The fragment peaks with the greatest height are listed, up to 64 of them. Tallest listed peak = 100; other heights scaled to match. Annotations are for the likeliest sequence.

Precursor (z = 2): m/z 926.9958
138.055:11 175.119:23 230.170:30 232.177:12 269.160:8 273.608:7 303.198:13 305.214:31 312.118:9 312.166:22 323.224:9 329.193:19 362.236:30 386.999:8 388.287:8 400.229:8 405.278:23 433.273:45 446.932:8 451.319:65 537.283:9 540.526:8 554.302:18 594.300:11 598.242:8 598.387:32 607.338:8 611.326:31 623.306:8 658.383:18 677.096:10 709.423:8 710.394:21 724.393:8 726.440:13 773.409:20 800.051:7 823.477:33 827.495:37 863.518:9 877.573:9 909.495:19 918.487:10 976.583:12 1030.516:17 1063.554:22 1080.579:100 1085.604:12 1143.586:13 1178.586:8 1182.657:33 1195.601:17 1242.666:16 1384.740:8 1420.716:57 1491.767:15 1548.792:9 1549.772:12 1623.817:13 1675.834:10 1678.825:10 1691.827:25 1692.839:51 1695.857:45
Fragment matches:
175.119 → y1 +R
329.193 → y3 +PG
400.229 → y4 +A
554.302 → y6 +PG
611.326 → y7 +G
710.394 → y8 +V
823.477 → y9 +L
1080.579 → y11 +QE
1195.601 → y12 +D
1420.716 → y14 +PQ
1491.767 → y15 +A
362.236 → b1 +[+304.2071]-G
433.273 → b2 +A
658.383 → b4 +PQ
773.409 → b5 +D
1030.516 → b7 +QE
1143.586 → b8 +L
1242.666 → b9 +V
312.166 → y3-NH3
537.283 → y6-NH3
594.300 → y7-NH3
1063.554 → y11-NH3
1178.586 → y12-NH3
405.278 → a2
918.487 → parent-NH3++
598.242 → int PQDQE
305.214 → tag ion
ID: [+304.2071]-GAPQDQELVGPGAPGR
Estimated probability: 0.99
Modifications: a TMTpro tag on the N-terminus | Formula: C73[13C]7H130N22[15N]2O26 | Theoretical neutral mass: 1851.9764 Da | Protein: Motile sperm domain-containing protein 3 (Mospd3, Q8BGG6) | Neutral mass: 1851.977 Da

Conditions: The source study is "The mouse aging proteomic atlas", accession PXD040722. Species of origin: Mus musculus. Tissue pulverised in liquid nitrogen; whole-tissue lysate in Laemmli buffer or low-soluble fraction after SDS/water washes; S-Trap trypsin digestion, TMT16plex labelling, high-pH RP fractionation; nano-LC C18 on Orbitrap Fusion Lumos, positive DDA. The sample: strain: C57BL/6J; genotype: wild type; mixed in run: ages 6, 15, 24 and 30 months. Digestion enzyme: trypsin. Analysis was carried out on Orbitrap Fusion Lumos.